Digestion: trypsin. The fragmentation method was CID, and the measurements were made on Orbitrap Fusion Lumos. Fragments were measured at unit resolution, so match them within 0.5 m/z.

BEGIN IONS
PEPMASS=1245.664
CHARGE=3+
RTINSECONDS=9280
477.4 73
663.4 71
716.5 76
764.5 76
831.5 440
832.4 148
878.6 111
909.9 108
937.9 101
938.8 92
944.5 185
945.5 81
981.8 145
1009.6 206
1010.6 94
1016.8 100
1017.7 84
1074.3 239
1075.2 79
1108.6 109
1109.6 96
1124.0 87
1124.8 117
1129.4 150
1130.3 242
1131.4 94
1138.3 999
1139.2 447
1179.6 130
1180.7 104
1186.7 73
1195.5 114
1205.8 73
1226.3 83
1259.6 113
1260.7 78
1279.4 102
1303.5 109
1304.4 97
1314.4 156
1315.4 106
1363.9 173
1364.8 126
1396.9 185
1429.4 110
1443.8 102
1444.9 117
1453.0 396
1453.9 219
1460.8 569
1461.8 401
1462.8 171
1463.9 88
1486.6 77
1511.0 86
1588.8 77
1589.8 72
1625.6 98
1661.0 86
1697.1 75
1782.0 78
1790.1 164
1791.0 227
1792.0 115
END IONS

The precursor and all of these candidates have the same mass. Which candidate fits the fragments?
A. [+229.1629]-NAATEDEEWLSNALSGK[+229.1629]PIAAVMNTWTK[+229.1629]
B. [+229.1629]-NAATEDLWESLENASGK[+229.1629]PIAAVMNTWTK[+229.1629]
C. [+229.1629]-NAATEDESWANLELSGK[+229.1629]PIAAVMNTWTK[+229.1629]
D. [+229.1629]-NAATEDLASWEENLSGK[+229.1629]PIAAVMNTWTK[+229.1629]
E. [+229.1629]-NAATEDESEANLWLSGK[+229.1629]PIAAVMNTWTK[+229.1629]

Choose B, [+229.1629]-NAATEDLWESLENASGK[+229.1629]PIAAVMNTWTK[+229.1629].

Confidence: 99%
Fragment assignments: y2 = 477.4, y3 = 663.4, b5 = 716.5, y4 = 764.5, b6 = 831.5, b6 isotope = 832.4, y5 = 878.6, b7 = 944.5, b7 isotope = 945.5, y14++ = 981.8, y6 = 1009.6, y6 isotope = 1010.6, y16++ = 1074.3, y7 = 1108.6, y7 isotope = 1109.6, b17++ = 1138.3, y8 = 1179.6, y8 isotope = 1180.7, y18++ = 1195.5, b9 = 1259.6, b9 isotope = 1260.7, y20++ = 1303.5, b21++ = 1314.4, y10 or b22++ = 1363.9, b23++ = 1429.4, y11-NH3 or y22-H2O++ = 1443.8, y22++ = 1453.0, y11 = 1460.8, y11 isotope = 1461.8, b24++ = 1486.6, b12 = 1588.8, b12 isotope = 1589.8, y25++ = 1625.6, y26++ = 1661.0